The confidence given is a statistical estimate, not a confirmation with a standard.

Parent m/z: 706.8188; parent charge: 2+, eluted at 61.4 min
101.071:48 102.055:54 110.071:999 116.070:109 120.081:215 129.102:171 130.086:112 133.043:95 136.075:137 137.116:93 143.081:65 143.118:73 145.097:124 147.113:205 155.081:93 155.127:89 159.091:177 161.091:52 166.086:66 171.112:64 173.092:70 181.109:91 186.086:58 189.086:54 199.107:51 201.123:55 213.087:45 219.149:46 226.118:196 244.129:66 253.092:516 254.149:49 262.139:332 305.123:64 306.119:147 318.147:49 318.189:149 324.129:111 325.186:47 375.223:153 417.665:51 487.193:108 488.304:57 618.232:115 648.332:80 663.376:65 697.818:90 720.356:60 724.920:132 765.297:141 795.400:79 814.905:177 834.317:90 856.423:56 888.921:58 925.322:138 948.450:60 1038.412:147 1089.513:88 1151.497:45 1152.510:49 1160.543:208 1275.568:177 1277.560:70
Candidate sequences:
- HDAYMFC(+57.02)IIDK	firm, 99%
Modifications: carbamidomethylation on C7; Formula: C63H93N15O18S2; Theoretical neutral mass: 1411.6264 Da; Share of listed intensity explained: 62%; Bonds covered: 10 of 10; Protein: U3 small nucleolar RNA-associated protein 4 homolog (UTP4, Q969X6); Position in protein: 599-609; Organism: Homo sapiens; Measured neutral mass: 1411.623 Da; Order taken from the database: none
Assignments:
110.071: imm. H
120.081: imm. F
129.102: y1-18
130.086: y1-17
133.043: imm. C(cam)
136.075: imm. Y
147.113: y1
244.129: y2-18
253.092: b2
262.139: y2
306.119: b3-18
324.129: b3
375.223: y3
487.193: b4
488.304: y4
618.232: b5
648.332: y5
697.818: precursor-18^2
765.297: b6
795.400: y6
925.322: b7
1038.412: b8
1089.513: y8
1151.497: b9
1152.510: b9 M+1
1160.543: y9
1275.568: y10

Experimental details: The sample derives from Homo sapiens. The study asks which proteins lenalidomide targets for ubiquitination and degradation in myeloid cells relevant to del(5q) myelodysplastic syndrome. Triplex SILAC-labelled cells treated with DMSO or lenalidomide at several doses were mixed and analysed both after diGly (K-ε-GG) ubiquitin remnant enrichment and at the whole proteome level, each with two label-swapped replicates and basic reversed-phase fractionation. Recorded for this sample: extract: whole proteome; method: triplex SILAC (light/medium/heavy), basic reversed-phase fractionation, Q Exactive; silac mix: light lenalidomide 1 uM, medium lenalidomide 10 uM, heavy DMSO; fraction: 06. Fragmentation was done with HCD.